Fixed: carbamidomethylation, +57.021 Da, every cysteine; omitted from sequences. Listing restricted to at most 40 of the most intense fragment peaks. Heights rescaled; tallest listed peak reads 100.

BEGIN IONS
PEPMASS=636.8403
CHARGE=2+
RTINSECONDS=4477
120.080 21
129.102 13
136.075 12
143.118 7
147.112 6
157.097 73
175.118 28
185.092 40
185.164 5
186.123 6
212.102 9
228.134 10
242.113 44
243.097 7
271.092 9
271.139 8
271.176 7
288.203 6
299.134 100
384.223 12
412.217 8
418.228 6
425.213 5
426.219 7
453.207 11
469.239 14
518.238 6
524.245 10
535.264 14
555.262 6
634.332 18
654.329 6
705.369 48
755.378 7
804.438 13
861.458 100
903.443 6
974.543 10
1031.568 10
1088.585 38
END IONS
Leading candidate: (+26)-SAGGIGVAVSCIR
Probability correct: 85%
Precursor mass error: +0.3 ppm
Matched intensity: 79%
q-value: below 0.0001
Residues whose order the peaks leave open: S1-A2, S10-C11
Peak labels:
175.12	y1
288.20	y2
535.26	y4
634.33	y5
705.37	y6
804.44	y7
861.46	y8
974.54	y9
1031.57	y10
1088.59	y11
185.09	b2
242.11	b3
299.13	b4
412.22	b5
469.24	b6
271.18	y2-NH3
518.24	y4-NH3
157.10	a2
271.14	a4
384.22	a5
228.13	internal-GGI

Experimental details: Species: Homo sapiens. The study characterises S656, a molecular glue degrader that drives CRL4-dependent degradation of cyclin K, found in a phenotypic screen of primary acute myeloid leukemia specimens. Whole-proteome mass spectrometry compared OCI-AML5 cells treated for 5 hours with 8 µM S656 or DMSO vehicle in biological triplicate. Experimental condition: strain: OCI-AML5; material: cells. Proteins were digested with trypsin. Acquisition details: instrument Q Exactive HF, fragmentation HCD.